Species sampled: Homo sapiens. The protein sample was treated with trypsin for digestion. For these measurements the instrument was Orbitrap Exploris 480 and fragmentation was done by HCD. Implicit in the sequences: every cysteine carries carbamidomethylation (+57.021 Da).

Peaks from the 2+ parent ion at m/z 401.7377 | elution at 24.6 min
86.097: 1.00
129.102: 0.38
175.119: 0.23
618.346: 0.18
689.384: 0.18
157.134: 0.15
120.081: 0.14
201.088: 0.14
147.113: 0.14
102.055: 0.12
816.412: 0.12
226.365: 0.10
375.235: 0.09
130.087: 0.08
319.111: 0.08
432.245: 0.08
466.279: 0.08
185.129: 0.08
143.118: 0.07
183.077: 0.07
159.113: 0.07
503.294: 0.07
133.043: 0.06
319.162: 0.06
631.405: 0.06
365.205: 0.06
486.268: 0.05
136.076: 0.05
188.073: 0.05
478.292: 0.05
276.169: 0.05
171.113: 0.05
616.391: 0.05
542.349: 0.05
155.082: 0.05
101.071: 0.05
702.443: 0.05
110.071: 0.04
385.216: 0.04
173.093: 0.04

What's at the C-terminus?
Lysine, written K.

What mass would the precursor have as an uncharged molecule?
801.461 Da. Working: subtract the proton mass 1.00728 from the m/z, then multiply by 2.

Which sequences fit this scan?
{"IASVLGDK": "99%"}

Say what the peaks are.
147.113 y1
319.162 y3
432.245 y4
618.346 y6
689.384 y7
185.129 b2
129.102 y1-H2O
130.087 y1-NH3
157.134 a2
143.118 int LG-CO
171.113 int LG
86.097 imm L/I

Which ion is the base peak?
m/z 86.097 corresponds to imm L/I, i.e. the immonium ion of leucine or isoleucine.

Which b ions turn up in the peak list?
b2.

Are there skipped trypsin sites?
It has none.

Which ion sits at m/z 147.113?
The annotation at m/z 147.113 is y1, which stands for the last residue (K), charge 1+.